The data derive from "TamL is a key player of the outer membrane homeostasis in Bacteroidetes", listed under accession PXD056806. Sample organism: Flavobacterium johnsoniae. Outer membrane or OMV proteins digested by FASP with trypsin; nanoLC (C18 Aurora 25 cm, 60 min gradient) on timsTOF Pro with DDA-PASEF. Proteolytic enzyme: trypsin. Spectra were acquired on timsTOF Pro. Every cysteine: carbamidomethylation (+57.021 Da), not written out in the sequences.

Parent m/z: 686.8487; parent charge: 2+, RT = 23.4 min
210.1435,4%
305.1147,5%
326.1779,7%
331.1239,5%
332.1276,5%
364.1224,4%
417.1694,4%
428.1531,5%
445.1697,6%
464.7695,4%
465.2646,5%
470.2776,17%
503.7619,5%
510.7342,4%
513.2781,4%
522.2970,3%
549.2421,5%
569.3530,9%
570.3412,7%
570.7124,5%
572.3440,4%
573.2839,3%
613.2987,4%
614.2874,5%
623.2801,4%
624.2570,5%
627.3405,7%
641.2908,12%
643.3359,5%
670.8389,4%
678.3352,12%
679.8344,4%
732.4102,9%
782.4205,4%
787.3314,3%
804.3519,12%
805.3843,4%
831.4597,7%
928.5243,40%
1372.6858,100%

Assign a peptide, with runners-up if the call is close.
SGGENPVYVSVHK, firm

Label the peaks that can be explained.
b4 331.12; b5 445.17; y8(2+) 464.77; y4 470.28; y9-17(2+) 513.28; a7 613.30; b7-18 623.28; b7-17 624.26; b7 641.29; y12(2+) 643.34; prec-17(2+) 678.34; y6 732.41; b8-17 787.33; b8 804.35; y7 831.46; y8 928.52; prec 1372.69

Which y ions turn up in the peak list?
y4, y6, y7, y8 and y12.

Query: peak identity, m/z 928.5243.
The peak at m/z 928.5243 comes from y8, that is, the last 8 residues (PVYVSVHK), charge 1+.

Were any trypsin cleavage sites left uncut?
Zero.